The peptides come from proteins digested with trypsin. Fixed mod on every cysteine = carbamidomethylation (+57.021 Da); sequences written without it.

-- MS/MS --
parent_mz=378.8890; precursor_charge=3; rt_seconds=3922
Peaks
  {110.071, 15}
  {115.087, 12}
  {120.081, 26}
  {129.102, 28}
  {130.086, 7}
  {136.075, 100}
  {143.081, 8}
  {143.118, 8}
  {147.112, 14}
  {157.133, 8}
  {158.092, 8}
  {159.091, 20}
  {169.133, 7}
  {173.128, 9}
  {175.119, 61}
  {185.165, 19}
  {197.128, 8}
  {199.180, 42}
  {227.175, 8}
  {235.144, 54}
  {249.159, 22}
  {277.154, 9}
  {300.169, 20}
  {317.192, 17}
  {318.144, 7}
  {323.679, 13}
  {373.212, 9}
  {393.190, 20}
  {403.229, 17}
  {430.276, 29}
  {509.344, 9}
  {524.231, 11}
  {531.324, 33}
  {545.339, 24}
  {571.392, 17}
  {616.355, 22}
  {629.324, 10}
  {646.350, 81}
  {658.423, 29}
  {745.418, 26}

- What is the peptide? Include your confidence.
  * IIYVN[+0.9840]KLDR [99%]

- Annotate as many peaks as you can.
  175.119 [y1], 403.229 [y3], 531.324 [y4], 646.350 [y5], 323.679 [y5++], 745.418 [y6], 373.212 [y6++], 227.175 [b2], 158.092 [y1-NH3], 629.324 [y5-NH3], 199.180 [a2], 249.159 [IY-CO internal], 277.154 [IY internal], 136.075 [immonium Y]

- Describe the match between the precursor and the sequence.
  Calc. m/z 378.8888, error +0.6 ppm.

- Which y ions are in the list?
  y1, y3, y4, y5 and y6.

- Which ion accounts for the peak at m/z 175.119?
  m/z 175.119 is y1: the last residue (R), charge 1+.

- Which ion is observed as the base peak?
  For m/z 136.075, the assignment is immonium Y: the immonium ion of tyrosine.